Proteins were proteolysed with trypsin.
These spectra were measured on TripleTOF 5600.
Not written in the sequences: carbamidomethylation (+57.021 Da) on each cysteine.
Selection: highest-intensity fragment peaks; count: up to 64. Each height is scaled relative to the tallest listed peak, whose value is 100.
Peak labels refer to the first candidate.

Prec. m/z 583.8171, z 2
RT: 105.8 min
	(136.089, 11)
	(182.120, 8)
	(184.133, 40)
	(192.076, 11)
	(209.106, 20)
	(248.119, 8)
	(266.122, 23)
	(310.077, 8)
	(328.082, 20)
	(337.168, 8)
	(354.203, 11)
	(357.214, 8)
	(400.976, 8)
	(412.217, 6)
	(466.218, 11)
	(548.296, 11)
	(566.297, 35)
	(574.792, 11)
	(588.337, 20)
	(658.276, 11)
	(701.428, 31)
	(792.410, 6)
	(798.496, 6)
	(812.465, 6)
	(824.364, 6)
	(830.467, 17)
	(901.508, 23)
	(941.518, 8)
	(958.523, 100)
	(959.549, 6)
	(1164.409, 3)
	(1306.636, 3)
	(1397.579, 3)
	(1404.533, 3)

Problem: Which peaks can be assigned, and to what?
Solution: 209.106 (b2), 248.119 (b3-H2O), 266.122 (b3), 337.168 (b4), 357.214 (internal GVLS), 548.296 (y11++), 588.337 (y6), 701.428 (y7), 792.410 (b9), 812.465 (y8-H2O), 830.467 (y8), 901.508 (y9), 941.518 (y10-NH3), 958.523 (y10)

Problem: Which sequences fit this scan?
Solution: AHGAELGGVLSR
Chance of being right: 0.99

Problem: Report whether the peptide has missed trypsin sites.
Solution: Count: 0.

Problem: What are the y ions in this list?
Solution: y6, y7, y8, y9, y10 and y11.

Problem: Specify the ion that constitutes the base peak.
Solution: The signal at m/z 958.523 corresponds to y10, namely the last 10 residues (GAELGGVLSR), charge 1+.